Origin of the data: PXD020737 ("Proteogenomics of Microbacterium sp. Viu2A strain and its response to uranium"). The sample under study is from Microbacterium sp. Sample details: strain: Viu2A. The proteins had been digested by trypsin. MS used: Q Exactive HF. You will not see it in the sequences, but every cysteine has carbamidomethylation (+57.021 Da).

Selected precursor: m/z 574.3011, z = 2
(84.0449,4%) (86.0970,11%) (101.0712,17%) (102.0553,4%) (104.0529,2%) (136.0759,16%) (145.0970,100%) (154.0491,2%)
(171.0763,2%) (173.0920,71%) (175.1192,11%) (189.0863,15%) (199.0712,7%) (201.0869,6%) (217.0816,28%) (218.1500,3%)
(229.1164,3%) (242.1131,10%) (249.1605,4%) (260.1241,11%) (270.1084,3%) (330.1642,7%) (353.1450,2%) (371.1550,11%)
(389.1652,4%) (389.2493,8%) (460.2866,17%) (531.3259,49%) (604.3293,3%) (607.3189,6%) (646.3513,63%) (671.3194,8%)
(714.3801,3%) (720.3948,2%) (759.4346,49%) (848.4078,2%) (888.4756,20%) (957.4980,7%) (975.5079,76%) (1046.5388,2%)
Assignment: TASELDAATLR
Posterior probability: 99%
Other possibilities: none
Mods: none
Elemental formula: C47H82N14O19
Calculated mass: 1146.5881 Da
Intensity explained: 88%
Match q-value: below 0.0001
Protein: Carbamoyl phosphate synthase large chain (carB, A0AAJ5VEA5)
Position in protein: 474-484
Order not fixed by the main ion series: T9-L10
Annotation: immonium E-H2O at 84.0449; immonium L/I at 86.0970; immonium E at 102.0553; a2 at 145.0970; b2 at 173.0920; y1 at 175.1192; int. SE-CO at 189.0863; int. SE-H2O at 199.0712; int. SE at 217.0816; int. LD at 229.1164; b3-H2O at 242.1131; b3 at 260.1241; int. SEL at 330.1642; b4-H2O at 371.1550; b4 at 389.1652; y3 at 389.2493; y4 at 460.2866; y5 at 531.3259; y6 at 646.3513; y7 at 759.4346; y8 at 888.4756; y9-H2O at 957.4980; y9 at 975.5079; y10 at 1046.5388